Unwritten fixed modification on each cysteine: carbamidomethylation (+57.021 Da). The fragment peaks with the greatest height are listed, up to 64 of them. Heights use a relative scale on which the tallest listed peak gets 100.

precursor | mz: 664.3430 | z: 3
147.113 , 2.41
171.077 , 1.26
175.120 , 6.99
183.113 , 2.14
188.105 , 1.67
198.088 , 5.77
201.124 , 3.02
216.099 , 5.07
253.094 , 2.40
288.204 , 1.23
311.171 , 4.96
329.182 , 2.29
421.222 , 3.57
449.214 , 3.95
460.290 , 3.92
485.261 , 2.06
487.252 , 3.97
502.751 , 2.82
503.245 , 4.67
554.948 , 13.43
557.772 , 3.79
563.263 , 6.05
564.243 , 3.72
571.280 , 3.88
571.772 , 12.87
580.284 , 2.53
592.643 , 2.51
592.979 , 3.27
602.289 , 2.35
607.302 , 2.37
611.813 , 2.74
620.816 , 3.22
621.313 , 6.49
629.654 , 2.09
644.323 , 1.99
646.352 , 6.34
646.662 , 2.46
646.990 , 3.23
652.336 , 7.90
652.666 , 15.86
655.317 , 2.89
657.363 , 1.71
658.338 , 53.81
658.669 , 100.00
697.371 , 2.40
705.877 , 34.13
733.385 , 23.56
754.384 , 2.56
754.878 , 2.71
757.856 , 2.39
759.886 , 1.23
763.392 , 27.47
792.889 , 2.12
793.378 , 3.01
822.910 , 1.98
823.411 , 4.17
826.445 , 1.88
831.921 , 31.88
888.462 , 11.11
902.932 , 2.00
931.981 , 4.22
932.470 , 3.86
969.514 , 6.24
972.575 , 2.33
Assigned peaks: [(175.120, "y1"), (183.113, "internal-SI-H2O"), (188.105, "a2"), (198.088, "b2-H2O"), (201.124, "internal-SI"), (216.099, "b2"), (253.094, "internal-HD"), (311.171, "b3-H2O"), (329.182, "b3"), (449.214, "b4-NH3"), (460.290, "y4"), (485.261, "y9++"), (502.751, "b9-H2O++"), (503.245, "b9-NH3++"), (554.948, "y15+++"), (563.263, "b5-H2O"), (564.243, "b5-NH3"), (571.280, "b10-H2O++"), (571.772, "b10-NH3++"), (580.284, "b10++"), (592.643, "y16+++"), (592.979, "y16+++ isotope"), (611.813, "y11-H2O++"), (646.352, "y6"), (658.338, "p-H2O+++"), (658.669, "p-NH3+++"), (697.371, "y13-NH3++"), (705.877, "y13++"), (733.385, "y7"), (754.384, "y14-H2O++"), (754.878, "y14-NH3++"), (757.856, "b14-NH3++"), (763.392, "y14++"), (792.889, "b15-H2O++"), (793.378, "b15-NH3++"), (822.910, "y15-H2O++"), (823.411, "y15-NH3++"), (831.921, "y15++"), (888.462, "y16++"), (931.981, "y17++"), (969.514, "y9")]
ID: QSIHDGLRDHVSGEALTR
Estimated probability: 0.99
Modifications: none
Intensity explained: 84%
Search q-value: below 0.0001
Observed mass: 1990.007 Da

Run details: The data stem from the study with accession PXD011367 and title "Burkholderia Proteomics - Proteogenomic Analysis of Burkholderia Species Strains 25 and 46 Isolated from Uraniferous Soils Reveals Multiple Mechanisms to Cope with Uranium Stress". The origin of the sample is Burkholderia sp. H5.7(2011). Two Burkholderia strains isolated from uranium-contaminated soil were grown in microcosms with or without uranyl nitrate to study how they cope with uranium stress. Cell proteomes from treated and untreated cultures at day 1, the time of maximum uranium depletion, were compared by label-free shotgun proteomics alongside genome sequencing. The sample: strain: SRS-46; genome: SAMN08567954; material: cells; treatment: untreated (no uranium); dose: 0 µM uranium; time: 1 day; medium: 4 M medium with 0.04% yeast extract. Protease for the digest: trypsin. The instrument was Q Exactive.